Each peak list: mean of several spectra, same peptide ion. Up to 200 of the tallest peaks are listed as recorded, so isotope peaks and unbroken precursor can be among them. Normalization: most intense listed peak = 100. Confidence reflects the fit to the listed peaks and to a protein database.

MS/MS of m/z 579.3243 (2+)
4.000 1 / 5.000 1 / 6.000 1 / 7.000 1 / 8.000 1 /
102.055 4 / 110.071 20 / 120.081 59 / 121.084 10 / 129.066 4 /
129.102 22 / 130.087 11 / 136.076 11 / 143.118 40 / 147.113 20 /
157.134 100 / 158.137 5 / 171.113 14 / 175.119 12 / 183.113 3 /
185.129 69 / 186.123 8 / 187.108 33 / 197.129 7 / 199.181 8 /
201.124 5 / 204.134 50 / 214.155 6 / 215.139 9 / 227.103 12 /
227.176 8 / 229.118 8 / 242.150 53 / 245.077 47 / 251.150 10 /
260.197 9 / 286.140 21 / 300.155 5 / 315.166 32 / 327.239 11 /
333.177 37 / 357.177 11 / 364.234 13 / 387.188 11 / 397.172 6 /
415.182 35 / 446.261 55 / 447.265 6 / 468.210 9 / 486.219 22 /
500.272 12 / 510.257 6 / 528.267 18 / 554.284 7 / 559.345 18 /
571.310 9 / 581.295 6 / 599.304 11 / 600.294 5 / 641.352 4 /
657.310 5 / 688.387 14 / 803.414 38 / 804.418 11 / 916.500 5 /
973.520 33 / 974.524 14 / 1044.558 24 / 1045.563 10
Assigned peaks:
ion	m/z
a2	157.134
b2	185.129
y4	446.261
b3	242.150
y2	204.134
int DE	245.077
int GI-CO	143.118
y7	803.414
y3	333.177
int GIDE	415.182
y9	973.520
y2-NH3	187.108
y3-H2O	315.166
y10	1044.558
y1-H2O	129.102
int GID	286.140
y1	147.113
y5	559.345
y9 isotope	974.524
int GI	171.113
y6	688.387
b6	599.304
y1-NH3	130.087
int AGID	357.177
y7 isotope	804.418
y10 isotope	1045.563
a6	571.310
y2-H2O	186.123
int ID	229.118
int IL-CO	199.181
int IL	227.176
y4 isotope	447.265
a3	214.155
b6-H2O	581.295
int LEG	300.155
y8	916.500
int ID-CO	201.124
a2 isotope	158.137
int AG	129.066
immonium E	102.055
Likeliest peptide: IAGIDEILEGK, 99%
Mods: none
Explained intensity: 76%
Protein: Periplasmic oligopeptide-binding protein OppA (oppA, P23843)
Species: Escherichia coli

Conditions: Sample species: Escherichia coli. The method of fragmentation was HCD.